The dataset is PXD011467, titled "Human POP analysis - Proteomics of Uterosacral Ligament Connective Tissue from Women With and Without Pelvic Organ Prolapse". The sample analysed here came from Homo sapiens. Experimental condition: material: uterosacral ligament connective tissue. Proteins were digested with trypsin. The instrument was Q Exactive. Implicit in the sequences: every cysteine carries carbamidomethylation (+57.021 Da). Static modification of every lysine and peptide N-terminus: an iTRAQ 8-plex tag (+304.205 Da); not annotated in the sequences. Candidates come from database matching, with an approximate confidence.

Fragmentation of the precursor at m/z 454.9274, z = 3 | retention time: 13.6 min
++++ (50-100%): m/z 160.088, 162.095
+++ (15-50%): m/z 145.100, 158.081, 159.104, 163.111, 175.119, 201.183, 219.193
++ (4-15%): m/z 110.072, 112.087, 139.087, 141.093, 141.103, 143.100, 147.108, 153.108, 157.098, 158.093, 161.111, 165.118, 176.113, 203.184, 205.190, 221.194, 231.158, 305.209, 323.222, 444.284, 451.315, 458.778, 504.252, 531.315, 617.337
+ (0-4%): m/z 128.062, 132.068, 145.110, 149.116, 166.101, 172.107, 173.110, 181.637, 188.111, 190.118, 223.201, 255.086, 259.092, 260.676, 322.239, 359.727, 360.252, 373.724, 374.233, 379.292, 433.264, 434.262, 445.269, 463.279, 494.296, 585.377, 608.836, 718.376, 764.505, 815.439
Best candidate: RSPTLGASNR
Confidence: fairly high, 90%
Other contenders: none close
Modified residues: only the fixed ones | Molecular formula: C49[13C]7H99N20[15N]O18 | Calculated monoisotopic mass: 1361.7682 Da | Precursor mass error: -5.7 ppm | Share of listed intensity explained: 14% | Backbone bonds with an ion: 8 of 9 | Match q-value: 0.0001 | From protein: Myeloperoxidase (MPO, P05164) | Position in protein: 184-193 | Order not shown by the fragments: S8-N9
Annotation: 175.119 y1 +R; 504.252 y5; 617.337 y6 +L; 718.376 y7 +T; 815.439 y8 +P; 231.158 b1^2 +R; 373.724 b4^2 +SPT; 458.778 b6^2 +LG; 494.296 b7^2 +A; 158.093 y1-NH3; 531.315 b2-NH3; 112.087 immonium R-NH3; 305.209 whole tag